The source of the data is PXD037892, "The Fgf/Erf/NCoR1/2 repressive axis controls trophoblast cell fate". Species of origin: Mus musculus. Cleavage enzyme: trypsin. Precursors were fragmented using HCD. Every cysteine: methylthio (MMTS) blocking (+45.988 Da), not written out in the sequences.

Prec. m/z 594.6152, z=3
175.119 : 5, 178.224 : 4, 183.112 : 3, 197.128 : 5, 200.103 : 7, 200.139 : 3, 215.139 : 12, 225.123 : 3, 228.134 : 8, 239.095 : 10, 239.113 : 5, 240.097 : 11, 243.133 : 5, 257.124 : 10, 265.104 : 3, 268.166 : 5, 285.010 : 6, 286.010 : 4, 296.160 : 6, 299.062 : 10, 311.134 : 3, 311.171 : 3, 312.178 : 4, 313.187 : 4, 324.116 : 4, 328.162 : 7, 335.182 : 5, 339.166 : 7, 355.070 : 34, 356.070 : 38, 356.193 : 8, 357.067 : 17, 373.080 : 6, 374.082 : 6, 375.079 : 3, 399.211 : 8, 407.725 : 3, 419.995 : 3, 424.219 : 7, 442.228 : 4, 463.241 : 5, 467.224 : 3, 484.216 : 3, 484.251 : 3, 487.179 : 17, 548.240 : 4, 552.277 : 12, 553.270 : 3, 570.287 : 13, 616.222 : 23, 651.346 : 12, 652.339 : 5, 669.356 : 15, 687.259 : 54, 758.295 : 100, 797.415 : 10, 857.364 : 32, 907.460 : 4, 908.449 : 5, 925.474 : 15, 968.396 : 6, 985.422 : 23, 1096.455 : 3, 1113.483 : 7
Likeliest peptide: ELAQQVQQVAAEYCR [99%]
Mods: only the fixed ones; Molecular formula: C74H120N22O25S2; Bond coverage: 12 of 14; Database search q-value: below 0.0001; Protein match: Probable ATP-dependent RNA helicase DDX5 (Ddx5, Q61656); Protein positions: 178-192; Taxon: Mus musculus; Neutral mass: 1780.824 Da
Annotation: y1 = 175.119, y2 = 324.116, y3 = 487.179, y4 = 616.222, y5 = 687.259, y6 = 758.295, y7 = 857.364, y8 = 985.422, y9 = 1113.483, b2 = 243.133, b4 = 442.228, b5 = 570.287, b6 = 669.356, b7 = 797.415, b8 = 925.474, y8-NH3 = 968.396, y9-NH3 = 1096.455, y9-H2O 2+ = 548.240, b2-H2O = 225.123, b3-H2O = 296.160, b4-H2O = 424.219, b5-H2O = 552.277, b6-H2O = 651.346, b8-H2O = 907.460, b8-NH3 = 908.449, a2 = 215.139, internal-AQ = 200.103, internal-QV-CO = 200.139, internal-QV = 228.134, internal-QQ = 257.124, internal-LAQ = 313.187, internal-AQQ = 328.162, internal-QQV = 356.193, internal-QQVQ = 484.251